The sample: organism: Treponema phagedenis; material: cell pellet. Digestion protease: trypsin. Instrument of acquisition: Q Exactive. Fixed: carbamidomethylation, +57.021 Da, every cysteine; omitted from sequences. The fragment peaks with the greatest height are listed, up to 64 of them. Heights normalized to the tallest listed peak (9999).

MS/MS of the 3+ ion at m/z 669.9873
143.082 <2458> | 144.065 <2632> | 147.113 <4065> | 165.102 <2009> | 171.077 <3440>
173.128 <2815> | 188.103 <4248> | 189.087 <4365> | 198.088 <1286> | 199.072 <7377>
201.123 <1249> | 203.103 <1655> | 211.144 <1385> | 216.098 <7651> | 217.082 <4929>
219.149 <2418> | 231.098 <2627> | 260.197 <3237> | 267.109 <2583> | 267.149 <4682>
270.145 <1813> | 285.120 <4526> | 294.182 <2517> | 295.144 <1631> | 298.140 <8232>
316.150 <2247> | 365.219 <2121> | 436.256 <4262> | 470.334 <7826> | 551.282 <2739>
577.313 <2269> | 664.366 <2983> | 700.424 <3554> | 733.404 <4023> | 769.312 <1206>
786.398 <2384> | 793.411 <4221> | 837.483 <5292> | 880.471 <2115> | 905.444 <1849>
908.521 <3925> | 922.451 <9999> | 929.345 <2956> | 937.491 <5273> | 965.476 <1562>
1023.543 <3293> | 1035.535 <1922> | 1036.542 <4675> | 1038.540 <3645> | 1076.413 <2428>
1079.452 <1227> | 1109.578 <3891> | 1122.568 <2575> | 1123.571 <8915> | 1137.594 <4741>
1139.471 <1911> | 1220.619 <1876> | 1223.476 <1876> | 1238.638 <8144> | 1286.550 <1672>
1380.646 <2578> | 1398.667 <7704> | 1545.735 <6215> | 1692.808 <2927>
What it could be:
1) DTVFFCTNDAHTEPLLK, 0.99
Elemental formula: C89H134N22O29S | Share of listed intensity explained: 51% | Protein: DUF3798 domain-containing protein (FUT82_04205, A0A0B7GZD5) | Residues: 243-259 | Residues whose order the peaks leave open: D1-T2, T12-E13, P14-L15
Peak labels:
147.113,y1
173.128,int TV-CO
188.103,int TN-CO
189.087,a2
198.088,int TN-H2O
199.072,b2-H2O
201.123,int TV
211.144,int PL
216.098,int TN
217.082,b2
260.197,y2
267.149,int FF-CO
295.144,int FF
298.140,b3-H2O
316.150,b3
470.334,y4
700.424,y6
837.483,y7
908.521,y8
1023.543,y9
1137.594,y10
1220.619,y11-H2O
1238.638,y11
1380.646,y12-H2O
1398.667,y12
1545.735,y13
1692.808,y14
Another precursor seems to contribute: TEATGFGVAVTMR/2 at m/z 670.34, with b2 231.098, y5 577.313, y7 733.404, y8 880.471, y9 937.491, y10 1038.540, y11 1109.578